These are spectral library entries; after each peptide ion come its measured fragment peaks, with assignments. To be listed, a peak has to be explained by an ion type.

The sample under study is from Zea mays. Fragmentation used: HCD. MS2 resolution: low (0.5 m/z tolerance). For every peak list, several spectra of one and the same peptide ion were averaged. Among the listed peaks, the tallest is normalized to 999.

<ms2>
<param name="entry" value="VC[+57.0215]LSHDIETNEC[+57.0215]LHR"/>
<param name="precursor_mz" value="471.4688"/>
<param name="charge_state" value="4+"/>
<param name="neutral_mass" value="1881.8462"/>
<moz>213.21 425.35 426.35 585.39 696.45 714.46 715.46 828.48 912.48 929.53 930.53 1041.53 1058.54 1171.63 1286.69</moz>
<intensity>122 799 217 999 324 564 191 447 163 358 164 122 205 103 117</intensity>
<label>"y3++" "y3+" "y3+ iso1" "y4+" "y5-H2O+" "y5+" "y5+ iso1" "y6+" "y7-NH3+" "y7+" "y7+ iso1" "y8-NH3+" "y8+" "y9+" "y10+"</label>
</ms2>
Confidence in the match: confident, 99%

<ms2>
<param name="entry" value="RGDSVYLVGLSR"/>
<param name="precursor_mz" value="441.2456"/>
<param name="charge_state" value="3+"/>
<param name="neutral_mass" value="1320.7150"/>
<moz>129.14 136.11 175.11 245.09 249.19 262.14 329.21 375.27 398.24 415.24 416.25 432.33 433.31 487.33 497.29 514.34 515.32 516.25 531.36 532.37 644.49 678.41 679.39 791.49 792.49 807.55</moz>
<intensity>109 753 214 164 69 97 193 101 66 87 245 999 145 266 89 75 565 92 677 116 229 801 186 380 95 81</intensity>
<label>"a1+" "imm. Y" "y1+" "y2-NH3+" "b5-H2O++" "y2+" "b3+" "y3+" "b4-H2O+" "y4-NH3+" "b4+" "y4+" "y4+ iso1" "a5+" "b5-H2O+ or y9++" "y5-NH3+" "b5+" "b5+ iso1" "y5+" "y5+ iso1" "y6+" "b6+" "b6+ iso1" "b7+" "b7+ iso1" "y7+"</label>
</ms2>
Confidence in the match: confident, 99%

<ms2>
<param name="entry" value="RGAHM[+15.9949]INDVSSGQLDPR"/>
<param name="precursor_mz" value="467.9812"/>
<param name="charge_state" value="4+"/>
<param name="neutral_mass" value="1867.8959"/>
<moz>157.13 175.17 254.20 255.20 272.24 285.31 394.32 398.95 422.33 456.43 500.37 540.47 569.24 772.52 911.50</moz>
<intensity>49 248 45 61 999 179 46 114 152 611 47 76 58 91 55</intensity>
<label>"y1-H2O+" "y1+" "y2-H2O+" "y2-NH3+" "y2+" "b3+ or b5++" "a4+" "b7++" "b4+" "b8++" "y4+" "b10-H2O++" "b5+" "y7+" "b8+"</label>
</ms2>
Confidence in the match: confident, 99%

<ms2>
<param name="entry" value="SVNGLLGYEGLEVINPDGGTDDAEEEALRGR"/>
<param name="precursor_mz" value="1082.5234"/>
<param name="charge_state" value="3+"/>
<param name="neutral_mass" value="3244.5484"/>
<moz>159.14 187.12 340.28 358.19 443.31 453.27 572.42 573.51 738.64 844.69 901.67 957.94 1007.82 1030.66 1031.66 1072.03 1128.87 1157.03 1221.92 1303.48 1332.01 1388.52 1473.59 1475.80 1476.75</moz>
<intensity>128 67 97 87 82 99 68 83 353 299 176 108 195 191 84 73 97 215 374 185 999 480 103 177 128</intensity>
<label>"a2+" "b2+" "b4-H2O+" "b4+" "a5+" "b5-H2O+" "y5+" "y10++" "y14++" "y16++" "y17++" "y18++ or y27-H2O+++" "y19++" "y9+" "y9+ iso1" "y20++" "y21++" "y22++" "y23++" "y24++" "y25++" "y26++" "y28++" "y14+" "y14+ iso1"</label>
</ms2>
Confidence in the match: confident, 99%